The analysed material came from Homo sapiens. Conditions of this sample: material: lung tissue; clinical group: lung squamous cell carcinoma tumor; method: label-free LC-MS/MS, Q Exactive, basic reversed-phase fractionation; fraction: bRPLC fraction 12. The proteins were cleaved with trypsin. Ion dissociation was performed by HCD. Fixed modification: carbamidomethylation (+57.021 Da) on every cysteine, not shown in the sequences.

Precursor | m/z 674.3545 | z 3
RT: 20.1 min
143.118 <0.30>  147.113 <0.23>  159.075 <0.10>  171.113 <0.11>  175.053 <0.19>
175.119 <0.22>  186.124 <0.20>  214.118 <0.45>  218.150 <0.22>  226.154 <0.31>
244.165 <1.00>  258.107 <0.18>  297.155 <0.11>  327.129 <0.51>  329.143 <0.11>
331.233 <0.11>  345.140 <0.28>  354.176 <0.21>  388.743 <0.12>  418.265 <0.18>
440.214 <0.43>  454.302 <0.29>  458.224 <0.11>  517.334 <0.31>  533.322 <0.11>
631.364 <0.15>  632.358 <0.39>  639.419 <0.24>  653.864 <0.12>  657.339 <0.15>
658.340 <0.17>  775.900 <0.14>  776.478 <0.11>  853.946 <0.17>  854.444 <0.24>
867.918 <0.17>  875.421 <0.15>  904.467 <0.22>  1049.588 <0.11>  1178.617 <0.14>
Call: [+43.0058]-GITGVEDKESWHGKPLPK
Posterior probability: 99%
PTMs: carbamylation on the N-terminus
Molecular formula: C90H141N25O28
Calculated mass: 2020.0378 Da
Protein: Transketolase (TKT, P29401)
Location: 247-264
Measured neutral mass: 2020.042 Da
Residues the ladder does not order: G1-I2, G4-V5, E6-D7, K8-E9, S10-W11, G13-K14, P15-L16
Annotated peaks:
m/z 147.113: y1
m/z 159.075: TG internal
m/z 186.124: a2
m/z 214.118: b2
m/z 226.154: y2-H2O
m/z 244.165: y2
m/z 297.155: b3-H2O
m/z 354.176: b4-H2O
m/z 388.743: y7++
m/z 454.302: y4
m/z 639.419: y6
m/z 653.864: y11++
m/z 775.900: y13++
m/z 776.478: y7
m/z 853.946: y15++
m/z 854.444: y15++ M+1
m/z 904.467: y16++
m/z 1049.588: y9